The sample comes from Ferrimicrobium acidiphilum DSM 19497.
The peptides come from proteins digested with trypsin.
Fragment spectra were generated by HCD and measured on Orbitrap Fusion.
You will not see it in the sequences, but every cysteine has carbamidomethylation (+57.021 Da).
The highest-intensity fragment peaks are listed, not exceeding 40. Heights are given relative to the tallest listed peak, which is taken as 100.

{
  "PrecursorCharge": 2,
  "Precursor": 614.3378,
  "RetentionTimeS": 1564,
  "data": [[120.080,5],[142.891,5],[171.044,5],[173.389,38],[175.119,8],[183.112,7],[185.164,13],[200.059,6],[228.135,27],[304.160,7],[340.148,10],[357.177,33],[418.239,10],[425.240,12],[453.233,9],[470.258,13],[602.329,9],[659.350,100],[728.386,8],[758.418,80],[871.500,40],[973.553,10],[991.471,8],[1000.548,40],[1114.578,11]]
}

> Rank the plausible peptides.
LNELVGQAVER
P(correct): 0.99

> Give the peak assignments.
y6 = 659.350, y7 = 758.418, y8 = 871.500, y9 = 1000.548, b3 = 357.177, b2 = 228.135, b4 = 470.258, y10 = 1114.578, b3-NH3 = 340.148, b4-NH3 = 453.233, y5 = 602.329, y1 = 175.119, y2 = 304.160

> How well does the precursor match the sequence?
By calculation the m/z is 614.3382, which means an error of -0.7 ppm.

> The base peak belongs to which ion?
The peak at m/z 659.350 is assigned to y6, which represents the last 6 residues (GQAVER), charge 1+.

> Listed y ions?
y1, y2, y5, y6, y7, y8, y9 and y10.

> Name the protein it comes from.
VWA domain containing CoxE-like protein (FEAC_00490, A0A0D8FYG1), residues 100 to 110.